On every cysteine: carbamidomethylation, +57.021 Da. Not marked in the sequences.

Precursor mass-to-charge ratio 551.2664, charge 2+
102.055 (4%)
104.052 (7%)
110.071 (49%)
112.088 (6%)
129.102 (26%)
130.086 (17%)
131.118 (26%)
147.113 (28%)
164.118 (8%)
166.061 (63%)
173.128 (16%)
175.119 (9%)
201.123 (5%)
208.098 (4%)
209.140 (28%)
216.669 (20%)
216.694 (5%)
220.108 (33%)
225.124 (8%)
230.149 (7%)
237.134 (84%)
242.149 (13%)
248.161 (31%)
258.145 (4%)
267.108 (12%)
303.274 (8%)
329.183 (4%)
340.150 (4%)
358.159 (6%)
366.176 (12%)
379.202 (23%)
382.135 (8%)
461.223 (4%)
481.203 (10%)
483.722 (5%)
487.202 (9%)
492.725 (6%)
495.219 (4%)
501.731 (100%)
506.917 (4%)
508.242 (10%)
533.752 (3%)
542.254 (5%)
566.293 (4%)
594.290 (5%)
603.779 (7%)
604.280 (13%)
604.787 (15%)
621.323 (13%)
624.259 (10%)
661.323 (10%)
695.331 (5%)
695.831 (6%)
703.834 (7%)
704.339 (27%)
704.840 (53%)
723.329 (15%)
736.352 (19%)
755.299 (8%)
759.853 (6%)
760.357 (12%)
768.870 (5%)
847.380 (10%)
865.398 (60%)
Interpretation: VHEDIEMTK
Conf.: 0.99
Formula: C46H76N12O17S
Mass error: +0.9 ppm
Cleavages seen: 8 of 8
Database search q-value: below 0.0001
Species: Homo sapiens
Observed mass: 1100.518 Da
Order not fixed by the main ion series: none
Ions assigned: y8(2+) (501.731); b2 (237.134); y7 (865.398); immonium H (110.071); y2 (248.161); y1 (147.113); a2 (209.140); y1-H2O (129.102); y3 (379.202); y6 (736.352); y1-NH3 (130.086); b6 (723.329); y5 (621.323); b3 (366.176); int HE (267.108); b4 (481.203); y4 (508.242); y7-H2O (847.380); int EDIE (487.202); int HED (382.135); y2-H2O (230.149); immonium M (104.052); y8-H2O(2+) (492.725); int EDI (358.159); precursor-H2O(2+) (542.254); a6 (695.331); b5 (594.290); immonium E (102.055); a5 (566.293); int HEDI (495.219); int EDI-H2O (340.150)

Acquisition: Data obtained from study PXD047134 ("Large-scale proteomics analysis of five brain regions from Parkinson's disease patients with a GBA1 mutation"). Material from Homo sapiens was analysed. Sample details: material: brain tissue; clinical group: control. Digestion enzyme: trypsin. Spectra were recorded on Q Exactive HF using HCD fragmentation.